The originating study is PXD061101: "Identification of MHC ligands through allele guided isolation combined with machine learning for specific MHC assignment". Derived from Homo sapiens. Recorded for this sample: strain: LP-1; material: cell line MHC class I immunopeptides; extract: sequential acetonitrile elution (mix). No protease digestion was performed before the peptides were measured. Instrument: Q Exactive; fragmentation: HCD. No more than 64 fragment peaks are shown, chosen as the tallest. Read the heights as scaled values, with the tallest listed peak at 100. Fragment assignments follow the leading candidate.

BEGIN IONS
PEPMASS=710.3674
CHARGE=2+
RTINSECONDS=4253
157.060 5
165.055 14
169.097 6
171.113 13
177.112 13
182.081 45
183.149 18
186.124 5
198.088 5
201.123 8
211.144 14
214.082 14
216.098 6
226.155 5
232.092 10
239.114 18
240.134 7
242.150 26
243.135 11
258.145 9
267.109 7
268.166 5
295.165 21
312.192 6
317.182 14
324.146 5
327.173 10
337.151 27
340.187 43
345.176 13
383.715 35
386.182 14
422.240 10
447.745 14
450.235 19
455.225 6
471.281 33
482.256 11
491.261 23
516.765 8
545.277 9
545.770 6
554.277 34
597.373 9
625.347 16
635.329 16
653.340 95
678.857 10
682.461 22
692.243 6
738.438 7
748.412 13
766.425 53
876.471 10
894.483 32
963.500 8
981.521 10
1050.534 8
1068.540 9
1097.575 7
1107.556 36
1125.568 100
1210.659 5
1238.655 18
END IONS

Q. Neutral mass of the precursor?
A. 1418.720 Da, i.e. (m/z − 1.00728) × 2.

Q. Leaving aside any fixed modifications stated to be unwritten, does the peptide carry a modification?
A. Nope.

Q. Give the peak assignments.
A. 182.081 is y1 +Y; 295.165 is y2 +L; 239.114 is b2 +HT; 386.182 is b3 +F; 554.277 is b5 +PA; 653.340 is b6 +V; 327.173 is b6++; 766.425 is b7 +L; 383.715 is b7++; 894.483 is b8 +Q; 447.745 is b8++; 981.521 is b9 +S; 491.261 is b9++; 1068.540 is b10 +S; 1125.568 is b11 +G; 1238.655 is b12 +L; 635.329 is b6-H2O; 748.412 is b7-H2O; 876.471 is b8-H2O; 963.500 is b9-H2O; 482.256 is b9-H2O++; 1050.534 is b10-H2O; 1107.556 is b11-H2O; 625.347 is a6; 1097.575 is a11; 1210.659 is a12; 169.097 is int(PA); 171.113 is int(AV); 198.088 is int(QS-H2O); 214.082 is int(SSG-H2O); 216.098 is int(QS); 232.092 is int(SSG); 240.134 is int(SGL-H2O); 242.150 is int(LQ); 258.145 is int(SGL); 268.166 is int(PAV); 345.176 is int(SSGL)

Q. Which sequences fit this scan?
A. HTFPAVLQSSGLY, 0.99